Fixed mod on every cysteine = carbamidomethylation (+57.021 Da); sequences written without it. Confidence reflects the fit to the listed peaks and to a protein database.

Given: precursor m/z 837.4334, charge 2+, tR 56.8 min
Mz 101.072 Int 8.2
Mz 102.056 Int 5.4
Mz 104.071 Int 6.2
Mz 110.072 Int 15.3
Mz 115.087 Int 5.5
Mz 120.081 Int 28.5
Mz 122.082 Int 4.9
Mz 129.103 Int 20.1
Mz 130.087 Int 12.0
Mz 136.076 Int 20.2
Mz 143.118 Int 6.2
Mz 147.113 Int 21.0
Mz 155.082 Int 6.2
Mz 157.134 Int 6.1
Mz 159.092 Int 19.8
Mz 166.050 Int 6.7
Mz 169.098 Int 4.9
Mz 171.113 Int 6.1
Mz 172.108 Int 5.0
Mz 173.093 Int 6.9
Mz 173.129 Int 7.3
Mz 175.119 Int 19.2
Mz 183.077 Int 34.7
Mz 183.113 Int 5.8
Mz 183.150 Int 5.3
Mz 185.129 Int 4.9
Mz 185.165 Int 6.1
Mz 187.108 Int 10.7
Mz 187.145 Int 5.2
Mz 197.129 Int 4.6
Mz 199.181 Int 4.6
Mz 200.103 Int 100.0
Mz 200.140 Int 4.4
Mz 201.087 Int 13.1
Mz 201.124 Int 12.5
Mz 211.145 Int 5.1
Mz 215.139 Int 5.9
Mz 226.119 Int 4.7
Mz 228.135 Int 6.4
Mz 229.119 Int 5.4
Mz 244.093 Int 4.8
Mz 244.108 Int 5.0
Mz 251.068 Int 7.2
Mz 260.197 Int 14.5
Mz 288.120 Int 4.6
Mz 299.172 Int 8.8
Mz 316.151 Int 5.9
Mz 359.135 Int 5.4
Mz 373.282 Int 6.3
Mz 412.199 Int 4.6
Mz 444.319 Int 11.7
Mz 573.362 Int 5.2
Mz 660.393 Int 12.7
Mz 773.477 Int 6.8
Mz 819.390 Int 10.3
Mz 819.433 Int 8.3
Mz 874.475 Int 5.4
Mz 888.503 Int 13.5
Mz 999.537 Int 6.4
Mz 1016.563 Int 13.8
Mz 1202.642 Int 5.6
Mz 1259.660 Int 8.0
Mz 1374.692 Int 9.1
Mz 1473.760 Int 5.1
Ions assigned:
ion	m/z
y1	147.113
y2	260.197
y3	373.282
y4	444.319
y5	573.362
y6	660.393
y7	773.477
y8	888.503
y9	1016.563
y10	1202.642
y11	1259.660
y12	1374.692
y13	1473.760
b2	200.103
b3	299.172
y1-H2O	129.103
y1-NH3	130.087
y9-NH3	999.537
b2-NH3	183.077
a2	172.108
int(AL-CO)	157.134
int(EA-CO)	173.093
int(LS-CO)	173.129
int(LS-H2O)	183.113
int(AL)	185.129
int(QV-CO)	200.140
int(EA)	201.087
int(LS)	201.124
int(QV)	228.135
int(DL)	229.119
int(QD)	244.093
int(GW)	244.108
int(SEA)	288.120
int(DLS)	316.151
int(N[Deamidated]GW)	359.135
Q immonium	101.072
E immonium	102.056
W immonium	159.092
Ranking:
* AQVN[Deamidated]GWQDLSEALLK picked at isotope +1 (prob. 0.90)
Modifications: deamidation on N4 | Chemical formula: C74H117N19O25 | Theoretical neutral mass: 1671.8468 Da | Share of listed intensity explained: 67% | Backbone bonds with an ion: 13 of 14

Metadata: Palaeoproteomic analysis of the ground layer of canvas paintings from the Danish Golden Age, to identify the protein-based materials used. Samples from ten paintings were digested and measured by LC-MS/MS alongside laboratory blanks, and the data were also processed with a metabolomics workflow. The sample: material: painting ground layer (canvas). The peptides result from digestion with trypsin. Data were collected with HCD fragmentation on Q Exactive HF.